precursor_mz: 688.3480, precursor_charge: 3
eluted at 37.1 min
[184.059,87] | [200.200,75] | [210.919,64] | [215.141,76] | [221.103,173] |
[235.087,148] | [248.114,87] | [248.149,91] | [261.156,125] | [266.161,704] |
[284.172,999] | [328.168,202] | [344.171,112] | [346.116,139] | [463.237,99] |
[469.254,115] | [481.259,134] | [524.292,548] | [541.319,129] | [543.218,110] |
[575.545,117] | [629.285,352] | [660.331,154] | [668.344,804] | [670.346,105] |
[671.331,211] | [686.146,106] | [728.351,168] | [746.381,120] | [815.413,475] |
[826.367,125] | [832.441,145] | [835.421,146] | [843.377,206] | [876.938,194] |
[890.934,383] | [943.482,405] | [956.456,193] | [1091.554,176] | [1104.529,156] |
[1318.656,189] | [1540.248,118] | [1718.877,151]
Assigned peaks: 266.161 -> y2-H2O; 284.172 -> y2; 346.116 -> C(cam)GQ internal; 469.254 -> y4; 524.292 -> b4-NH3; 541.319 -> b4; 629.285 -> y5; 668.344 -> b10++; 728.351 -> y6; 815.413 -> b6-NH3; 832.441 -> b6; 843.377 -> y7; 943.482 -> b7-NH3; 956.456 -> y8; 1318.656 -> b10-NH3
Shortlist:
1. RRVEYQQFLDVC(cam)GQHK - 0.99
Mods: carbamidomethylation on C12
Molecular formula: C89H139N29O26S
Theoretical neutral mass: 2062.0167 Da
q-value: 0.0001
Precursor neutral mass: 2062.022 Da

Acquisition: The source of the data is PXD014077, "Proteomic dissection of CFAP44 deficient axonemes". The specimen is from Leishmania mexicana MHOM/GT/2001/U1103. Sample details: strain: MHOM/GT/2001/U1103 Cas9 T7; material: flagellar skeletons (axonemes) of promastigotes; genotype: parental (Cas9 T7); extract: detergent- and salt-insoluble flagellar skeleton fraction. Cleavage enzyme: trypsin. Instrument = Q Exactive; fragmentation = HCD.